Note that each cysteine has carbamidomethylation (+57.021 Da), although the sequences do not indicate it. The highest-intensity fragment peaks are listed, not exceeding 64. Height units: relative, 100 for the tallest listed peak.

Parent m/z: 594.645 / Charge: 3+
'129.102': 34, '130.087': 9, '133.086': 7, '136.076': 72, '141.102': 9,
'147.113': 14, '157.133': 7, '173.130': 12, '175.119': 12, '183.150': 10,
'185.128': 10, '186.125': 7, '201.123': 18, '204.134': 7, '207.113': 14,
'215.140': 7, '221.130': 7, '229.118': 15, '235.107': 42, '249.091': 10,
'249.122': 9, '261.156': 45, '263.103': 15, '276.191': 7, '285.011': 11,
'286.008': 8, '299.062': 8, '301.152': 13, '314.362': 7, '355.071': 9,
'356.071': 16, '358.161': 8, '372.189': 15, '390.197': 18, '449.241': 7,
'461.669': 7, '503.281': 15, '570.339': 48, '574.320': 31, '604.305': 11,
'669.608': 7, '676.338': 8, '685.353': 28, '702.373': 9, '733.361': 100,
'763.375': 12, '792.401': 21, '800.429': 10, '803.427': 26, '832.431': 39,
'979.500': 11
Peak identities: 147.113 [y1+ +K]; 204.134 [y2+ +G]; 261.156 [y3+ +G]; 390.197 [y4+ +E]; 503.281 [y5+ +L]; 574.320 [y6+ +A]; 702.373 [y7+ +Q]; 803.427 [y8+ +T]; 235.107 [b2+ +YA]; 733.361 [b6+]; 832.431 [b7+ +V]; 979.500 [b8+ +F]; 129.102 [y1-H2O+]; 130.087 [y1-NH3+]; 186.125 [y2-H2O+]; 372.189 [y4-H2O+]; 685.353 [y7-NH3+]; 207.113 [a2+]; 157.133 [internal AL-CO]; 185.128 [internal AL]; 201.123 [internal LD-CO]; 221.130 [internal FT-CO]; 229.118 [internal LD]; 249.122 [internal FT]; 301.152 [internal TQA]; 136.076 [imm Y]
Proposed peptide: YANRLDVFTQALEGGK, 99%
Modified residues: none; Calculated mass: 1780.9108 Da; Matched intensity: 68%; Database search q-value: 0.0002; Observed mass: 1780.913 Da; Stretches of unproven order: Y1-A2, N3-D6

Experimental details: The proteins were cleaved with trypsin. Acquisition details: instrument Q Exactive, fragmentation HCD.